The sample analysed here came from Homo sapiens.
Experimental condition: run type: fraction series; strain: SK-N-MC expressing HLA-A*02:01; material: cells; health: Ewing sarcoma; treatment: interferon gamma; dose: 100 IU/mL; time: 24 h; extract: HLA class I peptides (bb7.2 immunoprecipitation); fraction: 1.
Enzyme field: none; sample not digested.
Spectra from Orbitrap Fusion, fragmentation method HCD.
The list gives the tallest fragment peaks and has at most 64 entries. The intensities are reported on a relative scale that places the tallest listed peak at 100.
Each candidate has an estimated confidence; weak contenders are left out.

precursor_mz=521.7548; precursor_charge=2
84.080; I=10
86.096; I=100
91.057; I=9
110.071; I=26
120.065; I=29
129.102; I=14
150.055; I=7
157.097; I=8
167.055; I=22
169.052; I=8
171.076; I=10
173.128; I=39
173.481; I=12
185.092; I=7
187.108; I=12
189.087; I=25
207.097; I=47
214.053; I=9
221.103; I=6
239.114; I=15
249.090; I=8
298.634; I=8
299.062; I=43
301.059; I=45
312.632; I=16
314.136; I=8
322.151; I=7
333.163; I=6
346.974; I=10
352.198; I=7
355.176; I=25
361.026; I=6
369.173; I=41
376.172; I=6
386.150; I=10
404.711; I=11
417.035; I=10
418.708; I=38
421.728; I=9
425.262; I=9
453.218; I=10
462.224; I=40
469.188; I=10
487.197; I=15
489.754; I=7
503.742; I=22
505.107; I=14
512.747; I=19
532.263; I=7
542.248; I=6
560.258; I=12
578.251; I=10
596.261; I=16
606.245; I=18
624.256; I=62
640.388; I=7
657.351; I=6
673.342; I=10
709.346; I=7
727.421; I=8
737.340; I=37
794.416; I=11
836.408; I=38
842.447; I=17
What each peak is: 120.065 = y1 +T, 207.097 = y2 +S, 657.351 = y6, 794.416 = y7 +H, 249.090 = b2 +TM[+15.9949], 386.150 = b3 +H, 487.197 = b4 +T, 624.256 = b5 +H, 312.632 = b5^2, 737.340 = b6 +I, 369.173 = b6^2, 836.408 = b7 +V, 418.708 = b7^2, 462.224 = b8^2 +S, 189.087 = y2-18, 185.092 = b2-64, 322.151 = b3-64, 469.188 = b4-18, 560.258 = b5-64, 606.245 = b5-18, 673.342 = b6-64, 453.218 = b8-18^2, 596.261 = a5, 709.346 = a6, 489.754 = p-64^2, 512.747 = p-18^2, 187.108 = int VS, 221.103 = int HT-18, 239.114 = int HT, 352.198 = int THI, 376.172 = int HTH, 86.096 = immonium L/I, 110.071 = immonium H
Likeliest peptide: TM[+15.9949]HTHIVST
Estimated confidence: confident
Other contenders: none
Mods: oxidation on M2; Theoretical neutral mass: 1041.4913 Da; Precursor mass error: +3.6 ppm; Cleavages seen: 7 of 8; Source protein: Protein transport protein Sec31A (SEC31A, O94979); Order taken from the database: T1-M2